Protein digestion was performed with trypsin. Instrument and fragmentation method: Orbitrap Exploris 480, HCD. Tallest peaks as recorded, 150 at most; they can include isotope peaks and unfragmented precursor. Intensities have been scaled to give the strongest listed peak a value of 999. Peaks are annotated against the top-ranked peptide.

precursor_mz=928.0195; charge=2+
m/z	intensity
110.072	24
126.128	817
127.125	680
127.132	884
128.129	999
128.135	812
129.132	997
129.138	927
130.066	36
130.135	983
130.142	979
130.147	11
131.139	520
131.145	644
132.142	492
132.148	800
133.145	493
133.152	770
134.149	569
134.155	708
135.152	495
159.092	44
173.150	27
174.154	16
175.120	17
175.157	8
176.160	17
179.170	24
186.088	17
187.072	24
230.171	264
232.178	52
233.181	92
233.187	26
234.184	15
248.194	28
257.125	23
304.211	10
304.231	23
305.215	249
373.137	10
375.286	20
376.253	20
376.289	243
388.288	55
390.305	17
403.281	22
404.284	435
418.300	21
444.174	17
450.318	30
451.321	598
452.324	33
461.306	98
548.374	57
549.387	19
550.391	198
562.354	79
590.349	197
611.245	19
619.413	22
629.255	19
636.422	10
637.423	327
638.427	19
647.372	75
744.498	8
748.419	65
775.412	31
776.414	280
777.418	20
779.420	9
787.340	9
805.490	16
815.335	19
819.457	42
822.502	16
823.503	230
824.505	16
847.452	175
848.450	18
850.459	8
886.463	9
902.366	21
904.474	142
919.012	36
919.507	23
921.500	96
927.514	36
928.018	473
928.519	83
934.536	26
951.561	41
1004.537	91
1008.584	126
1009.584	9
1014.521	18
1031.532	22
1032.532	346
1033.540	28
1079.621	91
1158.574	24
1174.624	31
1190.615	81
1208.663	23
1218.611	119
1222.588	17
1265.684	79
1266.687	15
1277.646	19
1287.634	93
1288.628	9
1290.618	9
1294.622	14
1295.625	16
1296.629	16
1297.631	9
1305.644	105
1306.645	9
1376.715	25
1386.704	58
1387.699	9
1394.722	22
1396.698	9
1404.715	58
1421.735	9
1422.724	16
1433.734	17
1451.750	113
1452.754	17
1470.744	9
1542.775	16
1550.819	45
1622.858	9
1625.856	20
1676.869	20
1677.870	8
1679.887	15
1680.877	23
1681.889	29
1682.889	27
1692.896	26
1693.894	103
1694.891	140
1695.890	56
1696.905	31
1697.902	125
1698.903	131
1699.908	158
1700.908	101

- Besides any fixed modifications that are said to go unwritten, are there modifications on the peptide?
  Yes. Modification list: a TMTpro tag on the N-terminus and a TMTpro tag on K12.

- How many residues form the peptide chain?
  12 residues.

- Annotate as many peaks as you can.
  reporter ion = 126.13; reporter ion = 127.13; reporter ion = 127.13; reporter ion = 128.13; reporter ion = 128.14; reporter ion = 129.13; reporter ion = 129.14; reporter ion = 130.14; reporter ion = 130.14; reporter ion = 130.15; reporter ion = 131.14; reporter ion = 131.15; reporter ion = 132.14; reporter ion = 132.15; reporter ion = 133.15; reporter ion = 133.15; reporter ion = 134.15; reporter ion = 134.16; reporter ion = 135.15; W immonium = 159.09; internal GQ = 186.09; internal GE = 187.07; internal AGQ = 257.13; cleaved tag = 305.22; internal GEGE = 373.14; a1 = 376.29; b1 = 404.28; y1 = 451.32; y1 iso1 = 452.32; b2 = 461.31; y2 = 550.39; a3 = 562.35; b3 = 590.35; y3-H2O = 619.41; y3 = 637.42; y3 iso1 = 638.43; b4 = 647.37; a5 = 748.42; b5 = 776.41; b5 iso1 = 777.42; y4-H2O = 805.49; a6 = 819.46; y4 = 823.50; y4 iso1 = 824.51; b6 = 847.45; b6 iso1 = 848.45; b7-H2O = 886.46; b7 = 904.47; precursor-H2O++ = 919.01; precursor-H2O++ iso1 = 919.51; precursor++ = 928.02; precursor++ iso1 = 928.52; y5-NH3 = 934.54; y5 = 951.56; a8 = 1004.54; y6 = 1008.58; y6 iso1 = 1009.58; b8-H2O = 1014.52; b8 = 1032.53; b8 iso1 = 1033.54; y7 = 1079.62; a9 = 1190.62; y8 = 1208.66; b9 = 1218.61; y9 = 1265.68; y9 iso1 = 1266.69; a10 = 1277.65; b10-H2O = 1287.63; b10-H2O iso1 = 1288.63; b10 = 1305.64; b10 iso1 = 1306.65; y10-H2O = 1376.72; b11-H2O = 1386.70; b11-H2O iso1 = 1387.70; y10 = 1394.72; b11 = 1404.72; y11-H2O = 1433.73; y11 = 1451.75; y11 iso1 = 1452.75

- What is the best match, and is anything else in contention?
  [TMTpro]-VGEGEAGQWSVK[TMTpro]
Confidence: 99%

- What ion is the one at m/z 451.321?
  The identity of the m/z 451.321 peak is y1: the last residue (K), charge 1+.

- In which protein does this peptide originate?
  Hexokinase-4 (Gck, P52792), residues 91 to 102.